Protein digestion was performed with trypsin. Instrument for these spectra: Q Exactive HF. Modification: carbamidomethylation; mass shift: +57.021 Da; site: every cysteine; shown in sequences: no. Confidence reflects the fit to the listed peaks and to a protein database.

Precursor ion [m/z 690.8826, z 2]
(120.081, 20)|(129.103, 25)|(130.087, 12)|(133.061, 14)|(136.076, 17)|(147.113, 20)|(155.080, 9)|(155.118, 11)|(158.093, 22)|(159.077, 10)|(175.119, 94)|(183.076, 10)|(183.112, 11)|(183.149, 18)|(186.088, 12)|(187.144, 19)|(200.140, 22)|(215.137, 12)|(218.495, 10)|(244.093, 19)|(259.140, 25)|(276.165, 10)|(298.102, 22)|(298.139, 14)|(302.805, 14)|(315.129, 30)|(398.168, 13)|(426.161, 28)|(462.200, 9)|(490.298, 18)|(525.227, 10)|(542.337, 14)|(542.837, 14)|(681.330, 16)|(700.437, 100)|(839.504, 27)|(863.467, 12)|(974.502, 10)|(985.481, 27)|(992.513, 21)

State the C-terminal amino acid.
Residue: arginine (R).

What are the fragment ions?
- y1, 175.119
- y2, 276.165
- y4, 490.298
- y6, 700.437
- y9^2, 542.337
- b2, 183.076
- b3, 298.102
- b4, 426.161
- b5, 525.227
- b6, 681.330
- b9, 992.513
- y1-NH3, 158.093
- y2-NH3, 259.140
- y7-NH3, 839.504
- b9-H2O, 974.502
- a2, 155.080
- a4, 398.168
- internal IT-CO, 187.144
- internal IT, 215.137
- internal DQ, 244.093
- internal ADQ, 315.129
- y9^2 13C, 542.837

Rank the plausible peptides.
[-17.0265]-QADQVRPITITR
Confidence in the match: very strong, 99%

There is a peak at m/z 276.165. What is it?
That's y2 at m/z 276.165, in other words the last 2 residues (TR), charge 1+.